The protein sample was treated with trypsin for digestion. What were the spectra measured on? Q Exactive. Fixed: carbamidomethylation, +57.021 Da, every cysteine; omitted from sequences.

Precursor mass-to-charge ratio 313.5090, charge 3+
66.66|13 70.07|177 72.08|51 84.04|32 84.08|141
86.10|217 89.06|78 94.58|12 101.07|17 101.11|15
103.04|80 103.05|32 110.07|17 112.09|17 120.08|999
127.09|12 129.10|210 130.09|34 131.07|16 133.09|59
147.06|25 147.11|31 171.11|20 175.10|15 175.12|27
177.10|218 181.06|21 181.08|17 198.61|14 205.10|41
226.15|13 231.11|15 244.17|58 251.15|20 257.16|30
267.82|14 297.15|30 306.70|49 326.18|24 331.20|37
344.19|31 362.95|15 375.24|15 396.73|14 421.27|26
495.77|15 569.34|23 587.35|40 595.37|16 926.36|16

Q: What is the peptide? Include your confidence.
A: FGFGAKSPK, 0.99

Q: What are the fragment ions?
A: y1 147.11 | y2 244.17 | y3 331.20 | y6 587.35 | b2 205.10 | y1-18 129.10 | y1-17 130.09 | y2-18 226.15 | y6-18 569.34 | a2 177.10 | int. GAK 257.16 | int. GAKS 344.19 | Imm-P 70.07 | Imm-K-17 84.08 | Imm-K 101.11 | Imm-F 120.08

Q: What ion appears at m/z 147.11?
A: m/z: 147.11 | Ion: y1 | Description: the last residue (K), charge 1+

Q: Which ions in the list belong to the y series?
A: y1, y2, y3 and y6.

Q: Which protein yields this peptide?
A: AHNAK nucleoprotein (Ahnak, E9Q616), residues 4760 to 4768.

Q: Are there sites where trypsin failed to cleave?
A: Yes, 1: after K6.